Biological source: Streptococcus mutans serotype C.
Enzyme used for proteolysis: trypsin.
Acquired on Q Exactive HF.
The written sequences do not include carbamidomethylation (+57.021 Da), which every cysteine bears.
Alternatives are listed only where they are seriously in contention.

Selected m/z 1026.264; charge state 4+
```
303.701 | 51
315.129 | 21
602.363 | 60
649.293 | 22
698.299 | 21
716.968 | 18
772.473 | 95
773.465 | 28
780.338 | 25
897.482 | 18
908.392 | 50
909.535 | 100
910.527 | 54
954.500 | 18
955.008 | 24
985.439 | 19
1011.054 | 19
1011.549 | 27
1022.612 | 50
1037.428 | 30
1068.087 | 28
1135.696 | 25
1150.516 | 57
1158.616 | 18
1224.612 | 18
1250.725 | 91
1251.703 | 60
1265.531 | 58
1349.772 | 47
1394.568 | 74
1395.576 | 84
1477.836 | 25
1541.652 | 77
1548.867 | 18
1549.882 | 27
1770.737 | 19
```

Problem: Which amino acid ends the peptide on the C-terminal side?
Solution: R = arginine.

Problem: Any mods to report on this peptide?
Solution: No modifications to list.

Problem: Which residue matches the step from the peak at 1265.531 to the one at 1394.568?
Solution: The observed gap, 129.037, agrees with the residue mass of glutamate (E), 129.043.

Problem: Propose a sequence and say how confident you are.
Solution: RYEEAMQELDEFIDQALLNNMAQVDIIHGIGTGVIR
Conf.: 99%
Alternative assignments: -

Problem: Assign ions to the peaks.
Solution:
  315.13 internal DQA
  602.36 y6
  649.29 b5
  772.47 y8
  780.34 b6
  897.48 y17^2
  908.39 b7
  909.54 y9
  954.50 y18^2
  955.01 y18^2+i
  1011.05 y19^2
  1011.55 y19^2+i
  1022.61 y10
  1037.43 b8
  1135.70 y11
  1150.52 b9
  1158.62 y22-NH3^2
  1250.73 y12
  1265.53 b10
  1349.77 y13
  1394.57 b11
  1395.58 b11+i
  1477.84 y14
  1541.65 b12
  1548.87 y15
  1549.88 y15+i

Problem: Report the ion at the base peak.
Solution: m/z 909.535, ion y9, the last 9 residues (HGIGTGVIR), charge 1+.